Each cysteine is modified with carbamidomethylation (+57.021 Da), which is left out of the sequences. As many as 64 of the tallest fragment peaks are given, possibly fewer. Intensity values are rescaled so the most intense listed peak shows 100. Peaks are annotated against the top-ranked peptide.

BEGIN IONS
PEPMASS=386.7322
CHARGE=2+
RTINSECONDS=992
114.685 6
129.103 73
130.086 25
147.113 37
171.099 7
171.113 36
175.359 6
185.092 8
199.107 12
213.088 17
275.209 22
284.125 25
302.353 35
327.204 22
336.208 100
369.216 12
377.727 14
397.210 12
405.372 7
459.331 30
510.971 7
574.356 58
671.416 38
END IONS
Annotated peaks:
147.113  y1 +K
275.209  y2 +K
459.331  y4 +AI
574.356  y5 +D
671.416  y6 +P
336.208  y6 2+
199.107  b2 +TP
129.103  y1-H2O
130.086  y1-NH3
327.204  y6-H2O 2+
171.113  a2
377.727  p-H2O 2+
185.092  internal PD-CO
213.088  internal PD
284.125  internal PDA
397.210  internal PDAI
Ranking:
#1 TPDAIKK - 0.99
PTMs: none
Monoisotopic mass: 771.4491 Da
Backbone bonds with an ion: 5 of 6
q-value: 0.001
Organism: Saccharomyces cerevisiae
Residues whose order the peaks leave open: A4-I5

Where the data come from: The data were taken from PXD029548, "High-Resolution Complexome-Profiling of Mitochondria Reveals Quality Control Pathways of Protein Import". The sample derives from Saccharomyces cerevisiae. Mitochondria (1 mg) isolated by differential centrifugation, solubilised in 1% digitonin, separated by blue native gradient PAGE, cryo-sliced (300 µm); slices digested and analysed by LC-MS/MS on an Orbitrap Exploris 480. Recorded for this sample: material: isolated mitochondria; extract: digitonin-solubilised protein complexes, blue native gel slice; fraction: gel slice 113. The protease here was trypsin. Source instrument: Orbitrap Exploris 480.